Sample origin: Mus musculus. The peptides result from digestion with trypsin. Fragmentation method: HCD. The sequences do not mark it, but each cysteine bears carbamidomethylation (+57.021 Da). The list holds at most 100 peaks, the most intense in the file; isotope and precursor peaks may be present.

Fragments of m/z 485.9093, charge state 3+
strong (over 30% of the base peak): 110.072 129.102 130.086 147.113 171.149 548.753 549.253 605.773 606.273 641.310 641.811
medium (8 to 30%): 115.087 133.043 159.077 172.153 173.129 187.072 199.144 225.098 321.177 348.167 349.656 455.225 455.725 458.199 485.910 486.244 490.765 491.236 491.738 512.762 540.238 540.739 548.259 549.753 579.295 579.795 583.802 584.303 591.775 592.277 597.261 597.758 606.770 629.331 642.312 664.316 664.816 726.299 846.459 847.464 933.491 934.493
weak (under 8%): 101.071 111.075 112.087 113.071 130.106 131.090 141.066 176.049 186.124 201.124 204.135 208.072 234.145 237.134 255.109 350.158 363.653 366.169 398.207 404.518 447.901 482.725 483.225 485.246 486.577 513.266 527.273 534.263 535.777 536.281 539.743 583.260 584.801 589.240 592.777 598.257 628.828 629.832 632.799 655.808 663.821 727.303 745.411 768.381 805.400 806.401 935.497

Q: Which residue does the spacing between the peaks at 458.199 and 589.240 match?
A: The gap comes to 131.041. The residue that fits is methionine (M), residue mass 131.040.

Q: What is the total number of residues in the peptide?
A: The peptide is 12 residues long.

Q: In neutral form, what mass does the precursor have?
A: The value is 1454.706 Da, the product of (m/z − 1.00728) and 3.

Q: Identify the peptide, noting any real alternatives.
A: DADRMHVRDNVK
Confidence: 99%
Competing matches: n/a

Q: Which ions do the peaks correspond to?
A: 110.072: imm(H), 111.075: imm(H) M+1, 112.087: imm(R-NH3), 129.102: y1-H2O+, 130.086: y1-NH3+, 130.106: y1-H2O+ M+1, 131.090: y1-NH3+ M+1, 147.113: y1+, 159.077: a2+, 187.072: b2+, 237.134: internal HV, 363.653: b6++, 458.199: b4+, 482.725: b8-NH3++, 483.225: b8-NH3++ M+1, 485.246: internal VRDN, 485.910: p+++, 486.244: p+++ M+1, 486.577: p+++ M+2, 491.236: b8++, 491.738: b8++ M+1, 539.743: b9-H2O++, 540.238: b9-NH3++, 540.739: b9-NH3++ M+1, 548.753: b9++, 549.253: b9++ M+1, 549.753: b9++ M+2, 589.240: b5+, 597.261: b10-NH3++, 597.758: b10-NH3++ M+1, 598.257: b10-NH3++ M+2, 605.773: b10++, 606.273: b10++ M+1, 606.770: b10++ M+2, 726.299: b6+, 727.303: b6+ M+1

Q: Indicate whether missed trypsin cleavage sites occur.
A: The peptide has 2, after R4 and R8.

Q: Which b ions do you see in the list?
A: b2, b4, b5, b6, b8, b9 and b10.

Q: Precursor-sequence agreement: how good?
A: Computed m/z 485.9089, giving +0.8 ppm error.